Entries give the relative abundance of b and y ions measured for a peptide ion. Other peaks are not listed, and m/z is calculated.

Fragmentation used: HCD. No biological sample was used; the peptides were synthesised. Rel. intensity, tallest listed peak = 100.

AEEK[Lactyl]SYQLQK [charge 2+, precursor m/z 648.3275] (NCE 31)
147.113:100.0 "y1+"
201.087:68.2 "b2+"
275.171:20.1 "y2+"
388.255:23.5 "y3+"
483.766:2.7 "y7++"
516.314:9.9 "y4+"
530.246:17.5 "b4+"
548.288:5.7 "y8++"
575.275:1.0 "b9++"
617.278:1.5 "b5+"
679.377:16.5 "y5+"
766.409:58.3 "y6+"
780.341:3.7 "b6+"
908.400:3.0 "b7+"
966.525:12.2 "y7+"
1021.484:1.7 "b8+"
1095.568:20.9 "y8+"
1149.542:0.4 "b9+"

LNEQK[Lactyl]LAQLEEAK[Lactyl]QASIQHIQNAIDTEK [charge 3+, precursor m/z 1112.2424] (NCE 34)
147.113:30.4 "y1+"
228.134:89.2 "b2+"
276.155:23.5 "y2+"
357.177:71.1 "b3+"
377.203:81.6 "y3+"
485.235:42.3 "b4+"
492.230:100.0 "y4+"
584.801:8.2 "y10++"
605.314:37.9 "y5+"
676.351:32.3 "y6+"
685.352:59.0 "b5+"
705.373:7.0 "y12++"
748.889:12.1 "y13++"
784.407:8.6 "y14++"
790.394:50.9 "y7+"
798.436:18.8 "b6+"
848.437:5.3 "y15++"
869.473:17.5 "b7+"
884.460:5.8 "b14++"
918.453:51.1 "y8+"
948.495:15.5 "y16++"
963.494:10.3 "b16++"
984.013:19.9 "y17++"
997.531:11.6 "b8+"
1031.537:62.6 "y9+"
1048.535:18.7 "y18++"
1113.056:30.8 "y19++"
1152.595:7.6 "b19++"
1168.596:74.5 "y10+"
1169.598:82.6 "y20++"
1233.627:15.2 "y21++"
1269.146:53.9 "y22++"
1296.654:53.7 "y11+"
1325.688:24.3 "y23++"
1409.738:26.8 "y12+"
1425.746:7.8 "y24++"
1479.762:10.8 "b25++"
1496.770:54.4 "y13+"
1567.807:58.9 "y14+"
1695.866:23.8 "y15+"
1895.982:15.4 "y16+"

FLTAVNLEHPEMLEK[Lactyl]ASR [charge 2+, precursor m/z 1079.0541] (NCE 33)
175.119:13.5 "y1+"
261.160:12.9 "b2+"
262.151:3.5 "y2+"
362.207:12.4 "b3+"
433.245:7.5 "b4+"
532.313:3.9 "b5+"
533.304:10.3 "y4+"
635.316:6.1 "y10++"
662.347:3.8 "y5+"
759.440:3.1 "b7+"
775.431:3.6 "y6+"
813.401:6.5 "y13++"
862.935:5.3 "y14++"
888.483:2.1 "b8+"
898.454:2.6 "y15++"
906.471:9.1 "y7+"
948.978:7.7 "y16++"
1025.542:5.6 "b9+"
1035.514:6.1 "y8+"
1132.567:100.0 "y9+"
1251.637:4.2 "b11+"
1269.626:43.8 "y10+"
1398.668:32.8 "y11+"
1511.752:16.1 "y12+"
1625.795:29.0 "y13+"
1724.864:7.4 "y14+"
1795.901:3.6 "y15+"
1896.948:3.1 "y16+"

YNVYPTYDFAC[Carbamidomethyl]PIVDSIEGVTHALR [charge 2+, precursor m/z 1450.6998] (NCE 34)
175.119:20.9 "y1+"
278.114:100.0 "b2+"
288.203:13.3 "y2+"
359.240:9.6 "y3+"
377.182:57.5 "b3+"
496.299:10.7 "y4+"
738.346:9.7 "b6+"
753.437:24.3 "y7+"
1082.595:42.9 "y10+"
1197.622:25.7 "y11+"
1296.691:15.6 "y12+"
1506.828:59.4 "y14+"
1666.858:8.5 "y15+"

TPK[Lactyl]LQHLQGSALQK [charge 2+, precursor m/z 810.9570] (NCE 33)
147.113:55.2 "y1+"
199.108:21.7 "b2+"
275.171:62.1 "y2+"
388.255:37.6 "y3+"
399.224:94.2 "b3+"
459.293:17.3 "y4+"
509.788:13.9 "b8++"
512.308:56.7 "b4+"
538.298:16.6 "b9++"
581.814:29.1 "b10++"
603.346:77.9 "y6+"
611.849:14.0 "y11++"
617.333:28.7 "b11++"
640.366:15.0 "b5+"
711.907:30.9 "y12++"
731.405:48.8 "y7+"
737.904:13.7 "b13++"
760.433:69.0 "y13++"
777.425:33.5 "b6+"
844.489:58.3 "y8+"
890.509:50.7 "b7+"
981.548:100.0 "y9+"
1018.568:38.3 "b8+"
1075.589:15.1 "b9+"
1109.606:45.4 "y10+"
1162.621:22.0 "b10+"
1222.690:85.5 "y11+"
1233.659:50.0 "b11+"
1346.743:58.7 "b12+"
1422.806:20.2 "y12+"
1474.801:13.5 "b13+"

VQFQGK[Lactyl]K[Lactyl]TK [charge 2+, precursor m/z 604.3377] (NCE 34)
147.113:12.5 "y1+"
228.134:52.0 "b2+"
248.160:7.6 "y2+"
375.203:3.0 "b3+"
417.240:3.2 "y6++"
448.277:22.9 "y3+"
490.774:4.7 "y7++"
648.393:8.0 "y4+"
705.414:59.8 "y5+"
833.473:20.7 "y6+"
980.541:100.0 "y7+"
1108.600:4.1 "y8+"

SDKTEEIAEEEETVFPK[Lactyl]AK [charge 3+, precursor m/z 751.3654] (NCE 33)
147.113:10.0 "y1+"
166.084:11.8 "b3++"
203.066:1.9 "b2+"
218.150:5.4 "y2+"
258.163:1.7 "y4++"
331.161:3.4 "b3+"
331.697:3.3 "y5++"
402.193:3.1 "b7++"
418.266:11.8 "y3+"
432.209:3.3 "b4+"
437.711:1.6 "b8++"
515.319:100.0 "y4+"
561.251:5.3 "b5+"
566.754:1.9 "b10++"
662.387:69.8 "y5+"
690.294:16.8 "b6+"
761.456:23.6 "y6+"
803.378:22.9 "b7+"
862.503:28.1 "y7+"
874.415:17.0 "b8+"
991.546:19.9 "y8+"
1003.458:13.4 "b9+"
1120.589:10.7 "y9+"
1132.500:9.4 "b10+"
1249.631:2.6 "y10+"
1261.543:4.6 "b11+"

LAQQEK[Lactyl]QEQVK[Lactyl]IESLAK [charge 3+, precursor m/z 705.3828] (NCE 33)
147.113:100.0 "y1+"
185.128:25.8 "b2+"
218.150:30.6 "y2+"
313.187:36.6 "b3+"
418.266:20.4 "y4+"
547.309:29.7 "y5+"
570.288:29.5 "b5+"
660.393:51.1 "y6+"
860.509:63.2 "y7+"
959.577:22.5 "y8+"

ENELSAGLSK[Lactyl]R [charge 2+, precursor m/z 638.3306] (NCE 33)
175.119:10.5 "y1+"
244.093:20.2 "b2+"
373.135:17.3 "b3+"
375.235:3.7 "y2+"
395.725:0.7 "y7++"
462.267:16.3 "y3+"
486.219:0.8 "b4+"
575.351:7.2 "y4+"
632.373:48.5 "y5+"
703.410:41.3 "y6+"
790.442:100.0 "y7+"
903.526:33.8 "y8+"
1032.568:15.7 "y9+"
1146.611:1.0 "y10+"

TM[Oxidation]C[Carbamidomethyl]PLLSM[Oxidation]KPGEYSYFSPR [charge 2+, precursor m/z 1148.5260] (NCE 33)
175.119:27.7 "y1+"
249.090:22.8 "b2+"
359.204:24.3 "y3+"
919.431:22.9 "y7+"
1202.548:100.0 "y10+"

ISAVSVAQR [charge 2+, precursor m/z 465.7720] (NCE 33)
175.119:24.7 "y1+"
201.123:20.5 "b2+"
272.160:9.4 "b3+"
303.178:3.8 "y2+"
330.195:0.9 "y6++"
371.229:1.3 "b4+"
374.215:15.0 "y3+"
473.283:15.3 "y4+"
560.315:98.2 "y5+"
659.383:43.6 "y6+"
730.421:72.6 "y7+"
817.453:100.0 "y8+"

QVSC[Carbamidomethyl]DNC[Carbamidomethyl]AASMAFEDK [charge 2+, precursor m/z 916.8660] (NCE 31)
147.113:100.0 "y1+"
228.134:63.2 "b2+"
262.140:55.6 "y2+"
315.166:13.2 "b3+"
391.182:61.4 "y3+"
475.197:4.4 "b4+"
538.251:31.8 "y4+"
565.236:6.0 "y10++"
609.288:65.3 "y5+"
622.258:7.3 "y11++"
704.267:3.3 "b6+"
740.328:18.5 "y6+"
827.360:36.2 "y7+"
969.435:7.3 "y9+"
1129.465:34.9 "y10+"
1243.508:8.0 "y11+"
1358.535:13.6 "y12+"
1605.598:33.3 "y14+"
1704.666:6.6 "y15+"

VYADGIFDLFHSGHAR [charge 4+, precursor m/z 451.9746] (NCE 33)
175.119:41.0 "y1+"
246.156:7.7 "y2+"
263.139:17.0 "b2+"
332.667:53.9 "y6++"
334.176:2.6 "b3+"
383.215:5.5 "y3+"
406.202:25.4 "y7++"
440.236:28.5 "y4+"
462.744:23.6 "y8++"
506.225:9.4 "b5+"
520.257:32.1 "y9++"
527.268:100.0 "y5+"
593.791:34.1 "y10++"
619.309:3.3 "b6+"
664.327:75.7 "y6+"
678.844:5.6 "y12++"
736.357:3.4 "y13++"
771.876:2.1 "y14++"
811.396:38.6 "y7+"
924.480:10.7 "y8+"
1039.507:16.1 "y9+"
1186.575:8.6 "y10+"

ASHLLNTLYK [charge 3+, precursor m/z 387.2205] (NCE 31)
147.113:61.6 "y1+"
148.571:0.5 "b3++"
159.076:6.5 "b2+"
212.134:2.6 "y3++"
261.655:2.7 "b5++"
262.658:6.8 "y4++"
296.135:50.3 "b3+"
310.176:100.0 "y2+"
318.677:1.7 "b6++"
319.679:3.4 "y5++"
409.219:35.9 "b4+"
423.260:31.0 "y3+"
501.293:1.6 "y8++"
522.303:18.8 "b5+"
524.308:33.9 "y4+"
544.809:1.9 "y9++"
636.346:11.2 "b6+"
638.351:6.9 "y5+"
737.394:1.2 "b7+"
864.519:1.5 "y7+"